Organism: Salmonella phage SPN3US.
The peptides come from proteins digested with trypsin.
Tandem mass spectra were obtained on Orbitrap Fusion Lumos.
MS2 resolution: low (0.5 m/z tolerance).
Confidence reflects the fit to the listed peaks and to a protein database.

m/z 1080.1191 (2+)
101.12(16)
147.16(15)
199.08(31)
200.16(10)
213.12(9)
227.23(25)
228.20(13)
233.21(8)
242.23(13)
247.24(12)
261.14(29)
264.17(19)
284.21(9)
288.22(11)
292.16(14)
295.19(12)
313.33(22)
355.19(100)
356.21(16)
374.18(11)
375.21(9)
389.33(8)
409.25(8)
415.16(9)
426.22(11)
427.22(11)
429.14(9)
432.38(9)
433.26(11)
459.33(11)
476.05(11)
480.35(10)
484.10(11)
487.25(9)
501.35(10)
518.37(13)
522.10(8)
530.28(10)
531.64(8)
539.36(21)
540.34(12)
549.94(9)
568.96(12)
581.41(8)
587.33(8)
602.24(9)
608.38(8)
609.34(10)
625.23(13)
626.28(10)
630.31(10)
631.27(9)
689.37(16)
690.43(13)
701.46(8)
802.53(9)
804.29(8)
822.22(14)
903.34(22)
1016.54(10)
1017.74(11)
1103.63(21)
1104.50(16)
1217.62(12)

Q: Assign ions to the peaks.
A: 147.16 y1, 261.14 y2, 374.18 y3, 487.25 y4, 602.24 y5, 689.37 y6, 802.53 y7, 1016.54 y9, 1103.63 y10, 227.23 b2, 355.19 b3, 518.37 b4, 501.35 b4-NH3, 199.08 a2, 587.33 a5, 1104.50 y10 M+1

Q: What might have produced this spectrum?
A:
1. LIQYPSQLLSLTISDIINK (confidence 0.99)

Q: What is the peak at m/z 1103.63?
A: At m/z 1103.63: y10, corresponding to the last 10 residues (SLTISDIINK), charge 1+.

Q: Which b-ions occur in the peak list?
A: b2, b3 and b4.

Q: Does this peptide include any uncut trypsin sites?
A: No, none.